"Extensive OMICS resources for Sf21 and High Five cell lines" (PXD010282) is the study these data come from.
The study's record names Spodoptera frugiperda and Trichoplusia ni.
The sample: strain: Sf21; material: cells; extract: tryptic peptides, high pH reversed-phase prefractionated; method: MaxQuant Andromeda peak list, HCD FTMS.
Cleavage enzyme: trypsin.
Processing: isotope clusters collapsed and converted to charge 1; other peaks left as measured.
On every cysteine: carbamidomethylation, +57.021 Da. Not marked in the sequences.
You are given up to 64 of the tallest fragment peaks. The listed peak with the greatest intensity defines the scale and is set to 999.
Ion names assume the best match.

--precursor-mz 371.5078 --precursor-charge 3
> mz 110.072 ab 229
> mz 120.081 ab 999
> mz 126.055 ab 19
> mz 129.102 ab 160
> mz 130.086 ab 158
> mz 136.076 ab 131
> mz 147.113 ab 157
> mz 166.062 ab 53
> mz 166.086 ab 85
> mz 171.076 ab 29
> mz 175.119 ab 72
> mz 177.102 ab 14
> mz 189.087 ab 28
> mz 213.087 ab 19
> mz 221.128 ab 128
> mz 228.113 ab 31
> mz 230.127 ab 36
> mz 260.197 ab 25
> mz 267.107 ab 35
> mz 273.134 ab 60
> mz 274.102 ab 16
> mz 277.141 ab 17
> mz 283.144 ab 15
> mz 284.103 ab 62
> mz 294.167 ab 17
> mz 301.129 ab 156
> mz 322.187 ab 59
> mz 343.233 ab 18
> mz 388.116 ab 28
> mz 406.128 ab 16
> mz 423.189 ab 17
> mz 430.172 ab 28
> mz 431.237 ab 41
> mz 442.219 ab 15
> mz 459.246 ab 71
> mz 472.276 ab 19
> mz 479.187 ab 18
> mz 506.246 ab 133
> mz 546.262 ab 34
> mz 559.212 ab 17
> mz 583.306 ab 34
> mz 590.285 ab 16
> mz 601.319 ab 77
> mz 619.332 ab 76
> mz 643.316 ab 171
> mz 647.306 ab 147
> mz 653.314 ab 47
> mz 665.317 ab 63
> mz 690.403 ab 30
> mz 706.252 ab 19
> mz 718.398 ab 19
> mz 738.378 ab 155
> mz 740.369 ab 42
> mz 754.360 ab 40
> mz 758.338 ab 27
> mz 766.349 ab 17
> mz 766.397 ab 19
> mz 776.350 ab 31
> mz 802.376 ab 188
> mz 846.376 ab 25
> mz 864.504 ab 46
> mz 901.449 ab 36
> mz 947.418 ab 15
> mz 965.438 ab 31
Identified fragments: Imm-H at 110.072, Imm-F at 120.081, y1-H2O at 129.102, y1-NH3 at 130.086, Imm-Y at 136.076, y1 at 147.113, y2 at 260.197, HE internal at 267.107, YH-CO internal at 273.134, a2 at 283.144, YH internal at 301.129, y3-CH4SO at 343.233, EEM[+15.9949]-H2O internal at 388.116, EEM[+15.9949] internal at 406.128, YHE internal at 430.172, y4-CH4SO at 472.276, YHEE internal at 559.212, y5-CH4SO at 601.319, y5-H2O at 647.306, y5 at 665.317, y6-CH4SO at 738.378, y6 at 802.376, y7 at 965.438
Peptide candidates:
- FYHEEM[+15.9949]IK [99%]
Modifications: oxidation on M6
Chemical formula: C51H73N11O15S
Mass error: +0.7 ppm
Intensity explained: 63%
Cleavages seen: 5 of 7
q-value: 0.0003
Observed mass: 1111.502 Da